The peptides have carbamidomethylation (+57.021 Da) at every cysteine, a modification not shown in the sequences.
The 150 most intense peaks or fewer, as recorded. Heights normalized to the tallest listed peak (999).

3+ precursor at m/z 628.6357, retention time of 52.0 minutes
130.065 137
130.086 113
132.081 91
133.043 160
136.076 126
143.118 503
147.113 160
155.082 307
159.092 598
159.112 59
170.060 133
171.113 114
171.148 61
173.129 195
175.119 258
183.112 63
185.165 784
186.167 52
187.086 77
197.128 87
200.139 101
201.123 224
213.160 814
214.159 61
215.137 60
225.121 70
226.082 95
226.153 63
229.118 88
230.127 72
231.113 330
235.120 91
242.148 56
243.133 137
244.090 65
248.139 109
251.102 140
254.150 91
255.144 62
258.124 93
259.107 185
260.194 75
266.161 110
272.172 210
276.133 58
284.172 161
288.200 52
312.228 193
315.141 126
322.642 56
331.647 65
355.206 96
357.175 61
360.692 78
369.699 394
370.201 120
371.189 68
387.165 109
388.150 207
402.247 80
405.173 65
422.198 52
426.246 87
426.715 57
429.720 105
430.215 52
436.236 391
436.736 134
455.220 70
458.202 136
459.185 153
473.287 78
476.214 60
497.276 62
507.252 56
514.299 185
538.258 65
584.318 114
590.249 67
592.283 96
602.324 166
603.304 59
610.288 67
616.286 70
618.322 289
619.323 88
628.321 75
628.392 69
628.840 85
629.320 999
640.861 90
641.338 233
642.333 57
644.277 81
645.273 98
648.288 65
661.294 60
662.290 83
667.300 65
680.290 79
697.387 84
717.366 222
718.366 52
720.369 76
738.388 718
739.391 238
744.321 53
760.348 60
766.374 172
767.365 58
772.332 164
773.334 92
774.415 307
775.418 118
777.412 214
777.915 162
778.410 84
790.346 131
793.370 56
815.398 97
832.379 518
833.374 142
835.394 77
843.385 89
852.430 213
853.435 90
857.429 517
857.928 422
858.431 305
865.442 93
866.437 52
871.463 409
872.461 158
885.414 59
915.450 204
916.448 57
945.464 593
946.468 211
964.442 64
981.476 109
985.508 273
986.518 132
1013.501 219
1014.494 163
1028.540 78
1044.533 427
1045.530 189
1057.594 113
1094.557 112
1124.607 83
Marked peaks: y1+ = 147.113, y2+ = 284.172, y3+ = 355.206, y4+ = 426.246, y5+ = 497.276, y6+ = 584.318, y7+ = 641.338, y8+ = 738.388, y8++ = 369.699, y9+ = 852.430, y9++ = 426.715, y10+ = 981.476, y11+ = 1094.557, b2+ = 276.133, b3+ = 405.173, b4+ = 476.214, b5+ = 662.290, b6+ = 790.346, y1-NH3+ = 130.086, y2-H2O+ = 266.161, y8-H2O+ = 720.369, y8-H2O++ = 360.692, y9-NH3+ = 835.394, y10-NH3+ = 964.442, y12-NH3++ = 603.304, b2-H2O+ = 258.124, b2-NH3+ = 259.107, b3-H2O+ = 387.165, b3-NH3+ = 388.150, b4-H2O+ = 458.202, b4-NH3+ = 459.185, b5-H2O+ = 644.277, b5-NH3+ = 645.273, b6-H2O+ = 772.332, b7-H2O+ = 885.414, a2+ = 248.139, LEN internal = 357.175, Imm-W = 159.092, y8++ isotope = 370.201, y8+ isotope = 739.391, b6-H2O+ isotope = 773.334, y9+ isotope = 853.435
Peptide call: QFEAWQLENPGSAAAHK, 90%
Molecular formula: C84H122N24O26 | Monoisotopic mass: 1882.8962 Da | Precursor mass error: -5.8 ppm | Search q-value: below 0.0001 | Protein: TPR domain protein (MXAN_1948, Q1DAY7) | Precursor neutral mass: 1882.885 Da | Order taken from the database: Q1-F2

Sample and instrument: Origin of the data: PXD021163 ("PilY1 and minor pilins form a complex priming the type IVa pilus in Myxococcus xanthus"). Species: Myxococcus xanthus DK 1622. Sample details: strain: DK1622 derivative. Proteolytic enzyme: trypsin. Recorded on Q Exactive.